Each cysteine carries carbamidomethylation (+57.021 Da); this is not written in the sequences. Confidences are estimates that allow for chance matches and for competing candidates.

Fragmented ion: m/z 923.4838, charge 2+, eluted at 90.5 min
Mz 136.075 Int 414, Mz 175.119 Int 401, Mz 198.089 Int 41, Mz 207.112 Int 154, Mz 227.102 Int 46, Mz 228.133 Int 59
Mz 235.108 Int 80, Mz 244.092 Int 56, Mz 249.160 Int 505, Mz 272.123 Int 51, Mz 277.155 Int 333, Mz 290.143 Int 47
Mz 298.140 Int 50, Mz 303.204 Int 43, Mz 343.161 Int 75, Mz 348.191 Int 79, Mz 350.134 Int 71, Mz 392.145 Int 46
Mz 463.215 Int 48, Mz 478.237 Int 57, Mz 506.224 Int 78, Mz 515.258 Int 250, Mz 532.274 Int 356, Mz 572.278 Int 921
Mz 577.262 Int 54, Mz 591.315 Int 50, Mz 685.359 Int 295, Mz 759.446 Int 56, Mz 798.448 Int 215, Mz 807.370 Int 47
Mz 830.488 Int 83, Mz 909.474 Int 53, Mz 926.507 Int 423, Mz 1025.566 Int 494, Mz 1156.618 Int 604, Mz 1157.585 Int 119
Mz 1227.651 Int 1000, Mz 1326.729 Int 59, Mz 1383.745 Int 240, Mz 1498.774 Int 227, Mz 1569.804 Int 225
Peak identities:
* 1227.651 = y(11)+
* 572.278 = y(5)+
* 1156.618 = y(10)+
* 249.160 = a(2)+
* 1025.566 = y(9)+
* 926.507 = y(8)+
* 136.075 = Imm-Y
* 175.119 = y(1)+
* 277.155 = b(2)+
* 685.359 = y(6)+
* 515.258 = y(4)+
* 1383.745 = y(13)+
* 1498.774 = y(14)+
* 1569.804 = y(15)+
* 798.448 = y(7)+
* 207.112 = internal YA-CO
* 235.108 = internal YA
* 348.191 = b(3)+
* 343.161 = internal ADGV
* 350.134 = internal YAD
* 228.133 = internal VQ
* 1326.729 = y(12)+
* 244.092 = internal QD
* 909.474 = y(8)-NH3+
* 272.123 = internal DGV
* 463.215 = b(4)+
* 290.143 = y(2)+
Possible sequences:
1) IYADGVAMVQLLGPQDR, probability 0.99
Modified residues: none
Calculated monoisotopic mass: 1844.9455 Da
Precursor mass error: +4.1 ppm
Matched intensity: 87%
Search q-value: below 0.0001
Source protein: PhoH-like protein (F6W70_09560, A0A4Y4B337)
Residues: 23-39
Observed mass: 1844.953 Da
Order taken from the database: I1-Y2, P14-Q15

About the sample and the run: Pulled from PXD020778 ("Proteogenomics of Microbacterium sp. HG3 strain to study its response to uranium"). Sample: Microbacterium sp. Recorded for this sample: strain: HG3. The digest was prepared with trypsin. The spectra were recorded on Q Exactive HF.